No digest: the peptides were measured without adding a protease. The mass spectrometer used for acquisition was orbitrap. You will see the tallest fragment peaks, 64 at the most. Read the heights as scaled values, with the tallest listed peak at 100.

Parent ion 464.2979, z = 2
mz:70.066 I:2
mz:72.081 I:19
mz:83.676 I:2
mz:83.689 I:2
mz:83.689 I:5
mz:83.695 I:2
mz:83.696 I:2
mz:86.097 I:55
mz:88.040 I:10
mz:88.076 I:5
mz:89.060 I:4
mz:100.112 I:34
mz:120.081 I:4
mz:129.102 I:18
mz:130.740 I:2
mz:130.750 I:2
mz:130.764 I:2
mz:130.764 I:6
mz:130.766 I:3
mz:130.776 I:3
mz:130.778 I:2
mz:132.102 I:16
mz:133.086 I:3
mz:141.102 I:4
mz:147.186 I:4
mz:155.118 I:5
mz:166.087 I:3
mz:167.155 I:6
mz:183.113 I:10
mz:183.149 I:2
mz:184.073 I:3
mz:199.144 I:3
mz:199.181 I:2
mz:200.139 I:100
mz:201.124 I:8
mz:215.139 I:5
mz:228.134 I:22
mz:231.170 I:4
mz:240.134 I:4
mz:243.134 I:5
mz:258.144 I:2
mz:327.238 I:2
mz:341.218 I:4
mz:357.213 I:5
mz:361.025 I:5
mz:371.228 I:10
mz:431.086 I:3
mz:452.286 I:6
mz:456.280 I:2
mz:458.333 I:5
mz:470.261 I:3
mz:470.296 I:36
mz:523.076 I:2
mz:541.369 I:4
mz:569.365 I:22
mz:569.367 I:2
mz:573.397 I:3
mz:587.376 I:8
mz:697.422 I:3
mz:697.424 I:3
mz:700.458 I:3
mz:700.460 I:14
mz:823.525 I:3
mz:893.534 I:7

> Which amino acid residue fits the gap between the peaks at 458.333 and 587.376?
gap=129.043; residue=glutamate (E); residue mass=129.043

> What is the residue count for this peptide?
The peptide has 8 residues.

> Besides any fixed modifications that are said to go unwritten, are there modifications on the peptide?
No, there is none to report.

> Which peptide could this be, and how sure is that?
NILEKVVL
Reliability: 98%

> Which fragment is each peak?
72.08  immonium V
86.10  immonium L/I
132.10  y1
199.14  VV internal
200.14  a2
215.14  LE-CO internal
228.13  b2
231.17  y2
240.13  EK-H2O internal
243.13  LE internal
258.14  EK internal
327.24  KVV internal
341.22  b3
357.21  EKV internal
371.23  LEK internal
456.28  EKVV internal
458.33  y4
470.26  b4
470.30  LEKV internal
569.37  y5-H2O
587.38  y5
697.42  b6
700.46  y6

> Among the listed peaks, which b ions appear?
b2, b3, b4 and b6.

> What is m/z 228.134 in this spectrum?
m/z 228.134 is b2: the first 2 residues (NI), charge 1+.

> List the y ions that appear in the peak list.
y1, y2, y4, y5 and y6.